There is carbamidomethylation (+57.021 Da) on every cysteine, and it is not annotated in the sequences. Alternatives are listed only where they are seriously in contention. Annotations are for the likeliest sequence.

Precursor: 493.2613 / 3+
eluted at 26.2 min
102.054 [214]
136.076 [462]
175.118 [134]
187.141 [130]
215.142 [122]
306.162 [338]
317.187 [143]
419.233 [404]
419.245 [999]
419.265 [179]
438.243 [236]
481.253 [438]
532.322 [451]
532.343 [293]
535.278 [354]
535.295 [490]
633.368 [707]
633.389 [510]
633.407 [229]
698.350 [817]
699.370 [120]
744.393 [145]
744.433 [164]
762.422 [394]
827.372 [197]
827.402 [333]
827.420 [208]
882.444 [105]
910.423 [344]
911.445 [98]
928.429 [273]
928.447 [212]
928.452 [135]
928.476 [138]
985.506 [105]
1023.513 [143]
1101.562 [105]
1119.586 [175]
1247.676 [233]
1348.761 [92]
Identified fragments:
102.054	a1
136.076	Imm-Y
175.118	y1
306.162	y2
317.187	y5++
419.245	y3
438.243	b4-H2O
532.322	y4
535.295	b5-H2O
633.368	y5
698.350	b6-H2O
744.393	y6-H2O
762.422	y6
827.402	b7-H2O
928.447	b8-H2O
1101.562	y9-H2O
1119.586	y9
1247.676	y10
Proposed peptide: ETKPPYETLLMR
Confidence in the match: high
Mods: none
Elemental formula: C66H108N16O20S
Mass error: -1.7 ppm
Intensity explained: 58%
Precursor neutral mass: 1476.762 Da

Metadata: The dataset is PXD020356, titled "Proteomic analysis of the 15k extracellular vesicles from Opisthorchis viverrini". Species: Opisthorchis viverrini. Experimental condition: material: extracellular vesicles pelleting at 15,000 g (microvesicles); extract: EV cargo (luminal) proteins. Enzymatic digestion was performed using trypsin. Data acquired on TripleTOF 6600.